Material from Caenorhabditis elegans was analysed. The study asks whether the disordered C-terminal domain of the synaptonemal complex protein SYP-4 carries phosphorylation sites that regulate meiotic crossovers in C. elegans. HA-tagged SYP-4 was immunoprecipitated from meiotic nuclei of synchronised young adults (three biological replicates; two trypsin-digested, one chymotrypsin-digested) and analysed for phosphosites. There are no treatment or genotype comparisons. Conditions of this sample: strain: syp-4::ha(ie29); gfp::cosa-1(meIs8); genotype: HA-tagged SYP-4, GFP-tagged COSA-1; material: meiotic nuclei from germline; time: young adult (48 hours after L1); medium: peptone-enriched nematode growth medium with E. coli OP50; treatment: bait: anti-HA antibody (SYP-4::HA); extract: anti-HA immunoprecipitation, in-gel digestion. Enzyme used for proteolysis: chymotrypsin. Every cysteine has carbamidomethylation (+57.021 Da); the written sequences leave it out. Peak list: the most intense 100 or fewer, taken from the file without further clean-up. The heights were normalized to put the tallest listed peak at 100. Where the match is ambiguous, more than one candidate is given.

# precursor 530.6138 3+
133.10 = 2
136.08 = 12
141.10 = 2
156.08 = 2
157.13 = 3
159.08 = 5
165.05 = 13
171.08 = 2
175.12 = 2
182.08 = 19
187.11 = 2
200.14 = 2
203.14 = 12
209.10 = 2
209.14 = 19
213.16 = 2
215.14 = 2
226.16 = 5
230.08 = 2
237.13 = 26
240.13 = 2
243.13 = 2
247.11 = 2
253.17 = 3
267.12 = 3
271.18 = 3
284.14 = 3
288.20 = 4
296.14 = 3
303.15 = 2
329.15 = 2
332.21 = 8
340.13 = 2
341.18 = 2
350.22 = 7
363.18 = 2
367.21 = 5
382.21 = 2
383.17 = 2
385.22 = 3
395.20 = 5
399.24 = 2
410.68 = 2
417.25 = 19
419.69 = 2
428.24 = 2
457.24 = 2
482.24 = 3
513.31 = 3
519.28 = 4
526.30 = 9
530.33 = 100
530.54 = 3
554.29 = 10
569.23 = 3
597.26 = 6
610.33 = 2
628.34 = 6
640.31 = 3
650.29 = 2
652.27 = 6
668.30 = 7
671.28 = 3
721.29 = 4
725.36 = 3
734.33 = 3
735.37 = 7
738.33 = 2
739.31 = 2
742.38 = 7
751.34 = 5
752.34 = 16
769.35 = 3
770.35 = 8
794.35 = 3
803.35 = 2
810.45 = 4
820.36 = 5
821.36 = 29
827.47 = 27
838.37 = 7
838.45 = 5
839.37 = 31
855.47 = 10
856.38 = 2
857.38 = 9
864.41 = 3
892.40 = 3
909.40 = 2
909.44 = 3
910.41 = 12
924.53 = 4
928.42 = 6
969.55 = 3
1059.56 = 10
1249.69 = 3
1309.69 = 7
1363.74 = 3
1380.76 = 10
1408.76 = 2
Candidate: IRDKDNLPKDGGVY
Posterior probability: 0.99
Error: -0.8 ppm; Share of listed intensity explained: 20%; Bond coverage: 7 of 13; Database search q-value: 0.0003; Source protein: Lipid droplet localized protein (ldp-1, Q9GZE9); Protein positions: 383-396; Taxon: Caenorhabditis elegans; Neutral mass: 1588.820 Da; Order not shown by the fragments: I1-D3, P8-G12
Fragment annotation: 182.08 -> y1, 735.37 -> y7, 385.22 -> b3, 513.31 -> b4, 628.34 -> b5, 742.38 -> b6, 855.47 -> b7, 428.24 -> b7 2+, 1309.69 -> b12, 1408.76 -> b13, 253.17 -> b2-NH3, 367.21 -> b3-H2O, 610.33 -> b5-H2O, 725.36 -> b6-NH3, 363.18 -> b6-NH3 2+, 838.45 -> b7-NH3, 827.47 -> a7, 1380.76 -> a13, 136.08 -> immonium Y